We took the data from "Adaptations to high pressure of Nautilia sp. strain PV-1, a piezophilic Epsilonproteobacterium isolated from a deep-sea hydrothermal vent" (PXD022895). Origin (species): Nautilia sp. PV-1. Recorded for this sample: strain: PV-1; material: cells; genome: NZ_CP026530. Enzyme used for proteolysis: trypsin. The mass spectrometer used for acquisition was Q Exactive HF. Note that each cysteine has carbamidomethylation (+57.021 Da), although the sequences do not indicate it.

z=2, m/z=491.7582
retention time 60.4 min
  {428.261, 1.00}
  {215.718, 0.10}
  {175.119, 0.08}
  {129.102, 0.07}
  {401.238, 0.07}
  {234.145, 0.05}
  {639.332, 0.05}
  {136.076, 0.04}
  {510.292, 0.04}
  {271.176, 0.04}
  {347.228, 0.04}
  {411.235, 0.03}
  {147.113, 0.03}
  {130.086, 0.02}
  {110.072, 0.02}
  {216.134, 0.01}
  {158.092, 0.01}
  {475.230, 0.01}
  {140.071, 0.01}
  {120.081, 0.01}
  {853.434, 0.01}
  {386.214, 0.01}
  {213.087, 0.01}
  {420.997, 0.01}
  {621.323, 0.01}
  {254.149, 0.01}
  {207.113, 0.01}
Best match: ETIEYLSK
Confidence: 99%
Mods: none; Elemental formula: C44H71N9O16; Mass error: -0.0 ppm; Bond coverage: 5 of 7; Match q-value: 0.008; Neutral mass: 981.502 Da
Explained peaks:
129.102  y1-H2O
130.086  y1-NH3
136.076  immonium Y
147.113  y1
213.087  b2-H2O
216.134  y2-H2O
234.145  y2
347.228  y3
510.292  y4
621.323  y5-H2O
639.332  y5